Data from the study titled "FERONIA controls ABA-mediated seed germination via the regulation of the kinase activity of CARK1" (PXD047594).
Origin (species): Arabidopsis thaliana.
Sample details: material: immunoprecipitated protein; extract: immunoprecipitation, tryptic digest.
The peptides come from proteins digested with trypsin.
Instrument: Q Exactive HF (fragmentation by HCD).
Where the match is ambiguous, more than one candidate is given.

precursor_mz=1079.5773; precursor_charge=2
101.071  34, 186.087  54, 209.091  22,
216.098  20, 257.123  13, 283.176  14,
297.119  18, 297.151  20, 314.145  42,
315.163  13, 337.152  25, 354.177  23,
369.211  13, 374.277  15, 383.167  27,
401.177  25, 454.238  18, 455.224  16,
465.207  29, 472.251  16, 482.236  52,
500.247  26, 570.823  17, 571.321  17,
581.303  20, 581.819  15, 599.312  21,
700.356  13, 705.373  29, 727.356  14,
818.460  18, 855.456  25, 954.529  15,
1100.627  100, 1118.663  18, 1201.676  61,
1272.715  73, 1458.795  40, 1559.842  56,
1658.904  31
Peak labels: 374.28 [y_3], 705.37 [y_6], 818.46 [y_7], 1100.63 [y_9], 1201.68 [y_10], 1272.72 [y_11], 1458.80 [y_12], 1559.84 [y_13], 1658.90 [y_14], 186.09 [b_2], 314.15 [b_3], 401.18 [b_4], 500.25 [b_5], 599.31 [b_6], 700.36 [b_7], 297.12 [b_3-NH3], 383.17 [b_4-H2O], 482.24 [b_5-H2O], 581.30 [b_6-H2O], 472.25 [a_5], 571.32 [a_6], 216.10 [int(QS)], 257.12 [int(QQ)], 283.18 [int(PK[Carbamidomethyl])], 315.16 [int(QSV)], 727.36 [int(PK[Carbamidomethyl]LSED)], 101.07 [immonium Q]
Suggested sequence: GQQSVVTWATPK[Carbamidomethyl]LSEDKVK (confidence 75%)